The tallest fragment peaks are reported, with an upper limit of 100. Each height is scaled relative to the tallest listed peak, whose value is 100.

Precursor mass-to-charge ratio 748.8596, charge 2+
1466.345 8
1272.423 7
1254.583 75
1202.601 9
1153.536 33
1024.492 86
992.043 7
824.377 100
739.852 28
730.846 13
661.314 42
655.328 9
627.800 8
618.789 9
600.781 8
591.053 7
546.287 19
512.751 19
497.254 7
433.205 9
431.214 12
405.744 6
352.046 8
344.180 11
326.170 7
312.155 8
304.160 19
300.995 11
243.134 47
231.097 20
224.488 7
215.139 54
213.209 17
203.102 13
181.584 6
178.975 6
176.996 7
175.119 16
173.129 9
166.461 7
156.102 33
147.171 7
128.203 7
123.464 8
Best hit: LETEK[Lactyl]YDLEER
Chance of being right: 90%
Modified residues: lactylation on K5 | Calculated mass: 1495.7042 Da | Precursor mass error: +0.3 ppm | Explained intensity: 75% | Bonds covered: 9 of 10 | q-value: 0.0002 | Neutral mass: 1495.705 Da | Order not shown by the fragments: L1-E2
Fragment matches: 824.377 y6, 1024.492 y7, 1254.583 y9, 215.139 a2, 243.134 b2, 661.314 y5, 1153.536 y8, 739.852 precursor-H2O^2, 231.097 internal ET, 546.287 y4, 512.751 y7^2, 304.160 y2, 175.119 y1, 203.102 internal ET-CO, 431.214 internal TEK[Lactyl], 344.180 b3, 433.205 y3, 618.789 y9-H2O^2, 655.328 b5-H2O, 627.800 y9^2, 326.170 b3-H2O

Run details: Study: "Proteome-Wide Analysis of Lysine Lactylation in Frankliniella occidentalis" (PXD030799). The sample material stems from Frankliniella sp. BIOUG14947-G11. Experimental condition: material: whole insect; extract: anti-lactyllysine immunoaffinity enrichment. The sample was digested using trypsin. Fragment spectra were generated by HCD and measured on Q Exactive HF.